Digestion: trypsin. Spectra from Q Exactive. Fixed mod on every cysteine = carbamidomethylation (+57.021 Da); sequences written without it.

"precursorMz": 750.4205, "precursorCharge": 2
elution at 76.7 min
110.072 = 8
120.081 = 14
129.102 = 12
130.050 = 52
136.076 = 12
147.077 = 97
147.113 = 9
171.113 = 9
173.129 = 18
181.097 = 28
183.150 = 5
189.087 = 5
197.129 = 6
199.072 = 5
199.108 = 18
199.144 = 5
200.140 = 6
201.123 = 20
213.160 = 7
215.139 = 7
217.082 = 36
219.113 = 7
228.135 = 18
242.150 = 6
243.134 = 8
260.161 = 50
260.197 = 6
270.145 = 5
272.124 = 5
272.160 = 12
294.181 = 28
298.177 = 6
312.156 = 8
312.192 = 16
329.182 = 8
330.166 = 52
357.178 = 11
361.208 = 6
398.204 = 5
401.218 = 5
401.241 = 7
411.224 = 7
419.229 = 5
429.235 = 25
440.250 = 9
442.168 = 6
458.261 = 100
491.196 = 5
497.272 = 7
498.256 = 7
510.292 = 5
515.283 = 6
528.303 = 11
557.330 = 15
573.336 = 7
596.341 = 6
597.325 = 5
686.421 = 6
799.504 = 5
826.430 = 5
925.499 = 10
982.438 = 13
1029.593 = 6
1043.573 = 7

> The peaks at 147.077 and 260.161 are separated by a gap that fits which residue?
Gap of 113.084 observed, consistent with residue mass 113.084 for leucine or isoleucine (L/I).

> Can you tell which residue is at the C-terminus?
Q, that is, glutamine.

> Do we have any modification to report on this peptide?
No, there is none to report.

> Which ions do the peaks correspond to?
147.077 [y1]; 260.161 [y2]; 361.208 [y3]; 458.261 [y4]; 557.330 [y5]; 217.082 [b2]; 330.166 [b3]; 429.235 [b4]; 528.303 [b5]; 130.050 [y1-NH3]; 242.150 [y2-H2O]; 243.134 [y2-NH3]; 440.250 [y4-H2O]; 199.072 [b2-H2O]; 312.156 [b3-H2O]; 411.224 [b4-H2O]; 510.292 [b5-H2O]; 826.430 [b8-H2O]; 925.499 [b9-H2O]; 189.087 [a2]; 401.241 [a4]; 171.113 [int. PT-CO]; 181.097 [int. PT-H2O]; 197.129 [int. VP]; 199.108 [int. PT]; 199.144 [int. VV]; 200.140 [int. VQ-CO]; 213.160 [int. IV]; 215.139 [int. TL]; 228.135 [int. VQ]; 294.181 [int. PTL-H2O]; 298.177 [int. VPT]; 312.192 [int. PTL]; 329.182 [int. VQT]

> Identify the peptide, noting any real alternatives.
SEIVVQTSVVPTLQ - very strong

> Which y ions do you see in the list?
y1, y2, y3, y4 and y5.